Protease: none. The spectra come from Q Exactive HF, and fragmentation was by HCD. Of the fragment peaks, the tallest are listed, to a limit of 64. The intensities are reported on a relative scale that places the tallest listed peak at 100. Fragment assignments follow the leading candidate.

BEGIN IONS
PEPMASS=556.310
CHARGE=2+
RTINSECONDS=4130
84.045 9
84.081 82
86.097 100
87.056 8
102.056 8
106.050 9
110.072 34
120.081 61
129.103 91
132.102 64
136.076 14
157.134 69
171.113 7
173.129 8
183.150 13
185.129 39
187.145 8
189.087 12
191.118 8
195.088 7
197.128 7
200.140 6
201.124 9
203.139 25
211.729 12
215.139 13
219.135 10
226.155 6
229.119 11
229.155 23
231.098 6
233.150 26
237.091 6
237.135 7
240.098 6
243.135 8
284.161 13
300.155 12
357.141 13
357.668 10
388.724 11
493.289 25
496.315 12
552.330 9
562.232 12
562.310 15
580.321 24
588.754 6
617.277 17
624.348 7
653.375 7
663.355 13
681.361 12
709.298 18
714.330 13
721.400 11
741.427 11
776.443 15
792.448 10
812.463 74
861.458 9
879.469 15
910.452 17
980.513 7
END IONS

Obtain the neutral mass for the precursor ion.
With 1.00728 as the proton mass, (m/z − 1.00728) × 2 = 1110.605 Da.

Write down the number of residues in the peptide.
It has 11 residues.

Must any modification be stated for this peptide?
No.

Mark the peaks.
- 132.102: y1 +L
- 233.150: y2 +T
- 812.463: y8
- 185.129: b2 +AL
- 300.155: b3 +D
- 624.348: b6 +PRA
- 721.400: b7 +P
- 879.469: b9 +AS
- 980.513: b10 +T
- 215.139: y2-18
- 861.458: b9-18
- 157.134: a2
- 493.289: int(PRAPA)
- 580.321: int(PRAPAS)
- 86.097: imm. L/I

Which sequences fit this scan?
{"ALDPRAPASTL": "near certain"}

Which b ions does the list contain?
b2, b3, b6, b7, b9 and b10.

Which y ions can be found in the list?
y1, y2 and y8.

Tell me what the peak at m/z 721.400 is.
The m/z 721.400 peak is b7, meaning the first 7 residues (ALDPRAP), charge 1+.